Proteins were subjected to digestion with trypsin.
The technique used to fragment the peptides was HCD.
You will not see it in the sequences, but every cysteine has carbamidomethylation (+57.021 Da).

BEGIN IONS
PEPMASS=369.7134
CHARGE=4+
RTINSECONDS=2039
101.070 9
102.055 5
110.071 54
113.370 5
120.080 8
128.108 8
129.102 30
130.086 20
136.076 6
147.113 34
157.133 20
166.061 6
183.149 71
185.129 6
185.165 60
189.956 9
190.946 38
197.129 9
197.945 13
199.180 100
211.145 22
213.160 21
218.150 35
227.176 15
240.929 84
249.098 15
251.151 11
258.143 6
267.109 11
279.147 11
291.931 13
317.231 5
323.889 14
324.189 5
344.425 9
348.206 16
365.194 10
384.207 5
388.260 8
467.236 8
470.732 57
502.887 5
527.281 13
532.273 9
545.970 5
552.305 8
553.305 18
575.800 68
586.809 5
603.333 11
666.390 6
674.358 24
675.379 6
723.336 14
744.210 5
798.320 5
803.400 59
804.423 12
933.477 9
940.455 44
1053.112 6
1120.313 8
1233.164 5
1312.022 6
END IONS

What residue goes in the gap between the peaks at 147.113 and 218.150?
Observed 71.037, residue mass 71.037, matched to alanine (A).

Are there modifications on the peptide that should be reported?
None to report.

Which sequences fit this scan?
VLIPIHEANRDAK [confident, 99%]

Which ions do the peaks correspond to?
m/z 575.800: y10²⁺
m/z 185.165: a2
m/z 803.400: y7
m/z 470.732: y8²⁺
m/z 110.071: imm(H)
m/z 940.455: y8
m/z 218.150: y2
m/z 147.113: y1
m/z 129.102: y1-H2O
m/z 674.358: y6
m/z 213.160: b2
m/z 130.086: y1-NH3
m/z 348.206: int(PIH)
m/z 527.281: y9²⁺
m/z 102.055: imm(E)
m/z 384.207: y10³⁺

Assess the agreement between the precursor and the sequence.
Calculated m/z 369.7137 implies an error of -0.8 ppm.

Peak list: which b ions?
b2.